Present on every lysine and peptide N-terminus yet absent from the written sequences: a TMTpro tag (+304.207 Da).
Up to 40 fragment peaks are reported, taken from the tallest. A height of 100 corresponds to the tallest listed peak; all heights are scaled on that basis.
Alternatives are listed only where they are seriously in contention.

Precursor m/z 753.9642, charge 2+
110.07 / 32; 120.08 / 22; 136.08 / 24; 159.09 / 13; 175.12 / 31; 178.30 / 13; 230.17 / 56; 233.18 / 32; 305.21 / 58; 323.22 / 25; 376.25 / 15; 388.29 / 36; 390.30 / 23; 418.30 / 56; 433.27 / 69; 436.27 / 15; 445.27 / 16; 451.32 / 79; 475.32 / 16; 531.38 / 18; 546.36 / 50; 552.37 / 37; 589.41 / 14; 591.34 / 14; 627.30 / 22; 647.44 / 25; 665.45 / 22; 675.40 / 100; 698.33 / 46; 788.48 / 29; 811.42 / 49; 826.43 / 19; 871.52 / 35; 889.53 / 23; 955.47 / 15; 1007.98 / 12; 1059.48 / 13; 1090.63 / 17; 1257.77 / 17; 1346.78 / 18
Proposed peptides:
1. ILYQFSK [0.85]
Elemental formula: C60[13C]14H117N11[15N]4O17
Calculated monoisotopic mass: 1505.9103 Da
Bond coverage: 3 of 6
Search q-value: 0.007
From protein: PH and SEC7 domain-containing protein 4 (Psd4, Q8BLR5)
Protein positions: 608-614
Taxon: Mus musculus
Neutral mass: 1505.914 Da
Residues whose order the peaks leave open: Y3-S6
Peak identities: 120.08 is imm(F), 136.08 is imm(Y), 305.21 is cleaved tag, 390.30 is a1, 418.30 is b1, 451.32 is y1, 531.38 is b2

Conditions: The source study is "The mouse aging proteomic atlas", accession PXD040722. organism=Mus musculus. Conditions of this sample: strain: C57BL/6J; genotype: wild type; mixed in run: ages 6, 15, 24 and 30 months. Cleaved with trypsin. MS/MS acquired on Orbitrap Fusion Lumos.